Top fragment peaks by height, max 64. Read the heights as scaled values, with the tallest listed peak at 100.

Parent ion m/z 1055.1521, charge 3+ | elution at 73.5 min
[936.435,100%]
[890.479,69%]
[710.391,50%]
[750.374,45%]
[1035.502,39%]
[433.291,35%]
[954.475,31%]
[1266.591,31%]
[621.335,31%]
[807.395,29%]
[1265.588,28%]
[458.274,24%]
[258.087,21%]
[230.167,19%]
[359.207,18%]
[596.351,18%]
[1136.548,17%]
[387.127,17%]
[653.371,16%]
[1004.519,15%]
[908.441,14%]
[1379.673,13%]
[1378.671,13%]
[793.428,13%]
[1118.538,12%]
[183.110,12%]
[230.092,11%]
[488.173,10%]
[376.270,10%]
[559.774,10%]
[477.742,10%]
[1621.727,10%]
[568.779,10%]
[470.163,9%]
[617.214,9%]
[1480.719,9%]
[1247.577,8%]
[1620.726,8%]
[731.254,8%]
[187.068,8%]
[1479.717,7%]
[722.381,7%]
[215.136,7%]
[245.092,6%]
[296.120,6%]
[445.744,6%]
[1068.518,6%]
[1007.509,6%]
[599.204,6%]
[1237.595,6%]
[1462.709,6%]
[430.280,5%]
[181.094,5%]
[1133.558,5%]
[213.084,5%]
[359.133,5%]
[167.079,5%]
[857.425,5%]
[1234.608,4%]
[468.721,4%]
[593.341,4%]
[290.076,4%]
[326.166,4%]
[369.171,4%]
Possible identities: {"(+229.16)-EVYEGEVTELTPC(+57.02)ETENPM(+15.99)GGYGK(+229.16)": "99%"}
Modified residues: a TMT 6/10/11-plex tag on the N-terminus, carbamidomethylation on C13, oxidation on M19 and a TMT 6/10/11-plex tag on K24; Calculated monoisotopic mass: 3162.4779 Da; Explained intensity: 91%; Bonds covered: 19 of 23; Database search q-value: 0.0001; Organism: Mus musculus
Fragment ions: 187.068 = EG internal; 215.136 = LT internal; 230.092 = PC(+57.02)-CO internal; 230.167 = intact tag; 245.092 = PM(+15.99) internal; 258.087 = PC(+57.02) internal; 290.076 = C(+57.02)E internal; 359.133 = TPC(+57.02) internal; 359.207 = b1; 376.270 = y1; 387.127 = PC(+57.02)E internal; 430.280 = a2; 433.291 = y2; 445.744 = y7-CH4SO^2; 458.274 = b2; 477.742 = y7^2; 488.173 = TPC(+57.02)E internal; 593.341 = a3; 596.351 = y3; 617.214 = PC(+57.02)ETE internal; 621.335 = b3; 653.371 = y4; 710.391 = y5; 722.381 = a4; 731.254 = PC(+57.02)ETEN internal; 750.374 = b4; 793.428 = y6-CH4SO; 807.395 = b5; 857.425 = y6; 890.479 = y7-CH4SO; 908.441 = a6; 936.435 = b6; 954.475 = y7; 1004.519 = y8-CH4SO; 1007.509 = a7; 1035.502 = b7; 1068.518 = y8; 1118.538 = b8-H2O; 1133.558 = y9-CH4SO; 1136.548 = b8; 1234.608 = y10-CH4SO; 1237.595 = a9; 1247.577 = b9-H2O; 1265.588 = b9; 1266.591 = b9+i; 1378.671 = b10; 1379.673 = b10+i; 1479.717 = b11; 1480.719 = b11+i; 1620.726 = y13-CH4SO; 1621.727 = y13-CH4SO+i

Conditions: The biological source of the sample is Mus musculus. Sample conditions: run type: fraction series; material: striatum; mixed conditions: vehicle + L-dopa and sitagliptin + L-dopa; fraction: fraction 01. Proteolytic enzyme: trypsin. The fragmentation method was HCD, and the measurements were made on Orbitrap Exploris 240.